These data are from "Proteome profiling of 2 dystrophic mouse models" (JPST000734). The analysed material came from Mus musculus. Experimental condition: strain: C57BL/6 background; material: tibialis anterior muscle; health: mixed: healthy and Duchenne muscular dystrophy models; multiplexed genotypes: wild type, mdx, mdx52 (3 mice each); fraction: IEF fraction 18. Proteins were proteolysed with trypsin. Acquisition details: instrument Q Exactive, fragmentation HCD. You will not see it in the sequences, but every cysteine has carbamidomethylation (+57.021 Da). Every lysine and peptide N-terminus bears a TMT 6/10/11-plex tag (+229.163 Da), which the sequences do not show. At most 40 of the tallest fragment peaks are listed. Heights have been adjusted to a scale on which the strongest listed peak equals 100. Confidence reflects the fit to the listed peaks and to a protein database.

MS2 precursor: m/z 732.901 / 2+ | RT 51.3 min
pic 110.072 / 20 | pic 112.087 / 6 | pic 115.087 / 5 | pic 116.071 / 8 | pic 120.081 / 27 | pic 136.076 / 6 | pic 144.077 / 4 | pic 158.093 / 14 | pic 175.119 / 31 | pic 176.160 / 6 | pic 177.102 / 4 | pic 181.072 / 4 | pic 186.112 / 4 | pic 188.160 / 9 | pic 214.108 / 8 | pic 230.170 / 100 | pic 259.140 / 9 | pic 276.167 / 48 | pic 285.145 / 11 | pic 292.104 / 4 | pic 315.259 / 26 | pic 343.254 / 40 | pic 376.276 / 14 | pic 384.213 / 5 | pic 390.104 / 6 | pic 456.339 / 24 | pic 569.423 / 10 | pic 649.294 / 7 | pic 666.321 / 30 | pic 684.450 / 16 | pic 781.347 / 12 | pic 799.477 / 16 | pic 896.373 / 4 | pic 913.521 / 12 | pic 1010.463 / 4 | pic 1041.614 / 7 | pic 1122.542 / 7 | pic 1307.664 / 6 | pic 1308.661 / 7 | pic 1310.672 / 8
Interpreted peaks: 112.087 is imm R-NH3; 120.081 is imm F; 158.093 is y1-NH3+; 175.119 is y1+; 230.170 is intact tag; 259.140 is y2-NH3+; 276.167 is y2+; 315.259 is a1+; 343.254 is b1+; 456.339 is b2+; 569.423 is b3+; 649.294 is y5-NH3+; 666.321 is y5+; 684.450 is b4+; 781.347 is y6+; 799.477 is b5+; 896.373 is y7+; 913.521 is b6+; 1122.542 is y9+
Best hit: ILLDDNFETR [confident, 99%]
Monoisotopic mass: 1463.7823 Da
Matched intensity: 75%
Bond coverage: 8 of 9
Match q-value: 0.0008
Protein's organism: Mus musculus
Measured neutral mass: 1463.787 Da
Order not shown by the fragments: F7-E8